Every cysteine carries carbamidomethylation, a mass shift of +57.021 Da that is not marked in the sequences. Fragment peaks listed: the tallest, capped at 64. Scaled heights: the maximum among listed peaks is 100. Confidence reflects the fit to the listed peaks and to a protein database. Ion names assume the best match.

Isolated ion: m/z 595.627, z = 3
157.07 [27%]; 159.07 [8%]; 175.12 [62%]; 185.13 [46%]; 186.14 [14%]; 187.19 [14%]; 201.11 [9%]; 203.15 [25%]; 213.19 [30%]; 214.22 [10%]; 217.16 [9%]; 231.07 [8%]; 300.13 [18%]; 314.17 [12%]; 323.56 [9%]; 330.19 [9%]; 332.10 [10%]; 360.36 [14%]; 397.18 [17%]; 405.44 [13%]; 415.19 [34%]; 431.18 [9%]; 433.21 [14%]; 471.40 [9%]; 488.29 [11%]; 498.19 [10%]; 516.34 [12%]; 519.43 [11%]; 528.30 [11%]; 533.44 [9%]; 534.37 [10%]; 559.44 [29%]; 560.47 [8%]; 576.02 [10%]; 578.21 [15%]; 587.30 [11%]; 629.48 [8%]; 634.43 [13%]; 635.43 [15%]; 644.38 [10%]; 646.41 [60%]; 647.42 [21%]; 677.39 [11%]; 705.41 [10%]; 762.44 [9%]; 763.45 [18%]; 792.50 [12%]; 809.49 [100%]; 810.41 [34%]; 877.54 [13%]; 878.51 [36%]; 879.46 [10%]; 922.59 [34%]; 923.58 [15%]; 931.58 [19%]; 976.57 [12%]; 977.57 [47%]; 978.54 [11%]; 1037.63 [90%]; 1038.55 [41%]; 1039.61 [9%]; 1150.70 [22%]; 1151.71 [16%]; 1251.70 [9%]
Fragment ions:
175.12,y1 +R
360.36,y3 +GK
488.29,y4 +Q
559.44,y5 +A
646.41,y6 +S
809.49,y7 +Y
405.44,y7(2+)
922.59,y8 +I
1037.63,y9 +D
519.43,y9(2+)
1150.70,y10 +I
576.02,y10(2+)
1251.70,y11 +T
203.15,b2 +TT
433.21,b4 +DD
534.37,b5 +T
635.43,b6 +T
976.57,b9 +IDI
629.48,y6-NH3
185.13,b2-H2O
300.13,b3-H2O
415.19,b4-H2O
516.34,b5-H2O
560.47,y5 M+1
647.42,y6 M+1
810.41,y7 M+1
923.58,y8 M+1
1038.55,y9 M+1
1151.71,y10 M+1
Candidate: TTDDTTIDIYSAQGKR - 0.99
Elemental formula: C74H121N21O30
Calculated mass: 1783.8588 Da
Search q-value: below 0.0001
Protein: tRNA (guanine(27)-N(2))-dimethyltransferase (Trmt1l, A2RSY6)
Organism: Mus musculus
Precursor neutral mass: 1783.859 Da
Order not shown by the fragments: G14-K15

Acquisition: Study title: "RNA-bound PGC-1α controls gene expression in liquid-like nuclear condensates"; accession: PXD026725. The biological source of the sample is Mus musculus. The study asks how the C-terminal domain of the transcriptional coactivator PGC-1α binds RNA and assembles protein complexes in muscle cells. Recombinant His-tagged PGC-1α CTD was used to pull down interacting proteins from C2C12 myotube nuclear extracts, with or without RNase treatment, against no-bait controls; TMT proteomics was also performed. The proteins were cleaved with trypsin. Fragment masses are of low resolution, good to about 0.5 m/z.